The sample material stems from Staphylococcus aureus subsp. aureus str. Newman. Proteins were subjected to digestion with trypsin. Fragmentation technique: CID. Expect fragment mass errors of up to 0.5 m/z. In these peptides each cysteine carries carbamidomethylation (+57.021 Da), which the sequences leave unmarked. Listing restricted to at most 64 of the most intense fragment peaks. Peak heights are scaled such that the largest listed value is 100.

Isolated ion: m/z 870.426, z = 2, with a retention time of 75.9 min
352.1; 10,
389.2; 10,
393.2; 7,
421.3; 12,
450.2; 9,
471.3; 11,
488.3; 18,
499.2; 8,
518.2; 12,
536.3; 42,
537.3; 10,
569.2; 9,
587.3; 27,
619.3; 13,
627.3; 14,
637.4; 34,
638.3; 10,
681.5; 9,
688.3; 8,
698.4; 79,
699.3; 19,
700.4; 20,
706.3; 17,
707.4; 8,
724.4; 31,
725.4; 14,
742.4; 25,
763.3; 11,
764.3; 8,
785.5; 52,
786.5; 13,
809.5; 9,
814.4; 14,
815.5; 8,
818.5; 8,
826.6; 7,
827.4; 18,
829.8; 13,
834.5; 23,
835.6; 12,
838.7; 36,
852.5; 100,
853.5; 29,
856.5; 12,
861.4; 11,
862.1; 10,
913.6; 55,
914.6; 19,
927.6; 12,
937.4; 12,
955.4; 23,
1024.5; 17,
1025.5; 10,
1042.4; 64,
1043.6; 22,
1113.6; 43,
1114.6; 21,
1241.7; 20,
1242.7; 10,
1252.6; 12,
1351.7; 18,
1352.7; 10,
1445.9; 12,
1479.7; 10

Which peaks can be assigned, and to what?
m/z 389.2: y3
m/z 488.3: y4
m/z 698.4: y6
m/z 785.5: y7
m/z 856.5: y8
m/z 913.6: y9
m/z 1113.6: y11
m/z 1241.7: y12
m/z 352.1: b3
m/z 499.2: b4
m/z 627.3: b5
m/z 827.4: b7
m/z 955.4: b9
m/z 1252.6: b12
m/z 1351.7: b13
m/z 1479.7: b14
m/z 937.4: b9-H2O
m/z 1024.5: b10-H2O
m/z 471.3: a4 or y4-NH3
m/z 1042.4: b10 or y10
m/z 861.4: parent-H2O++
m/z 699.3: y6 M+1
m/z 786.5: y7 M+1
m/z 914.6: y9 M+1
m/z 1114.6: y11 M+1
m/z 1242.7: y12 M+1
m/z 1352.7: b13 M+1

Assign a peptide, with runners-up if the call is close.
- M[Oxidation]FGFQAEGASPIVQNK - 99%

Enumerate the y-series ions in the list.
y3, y4, y6, y7, y8, y9, y11 and y12.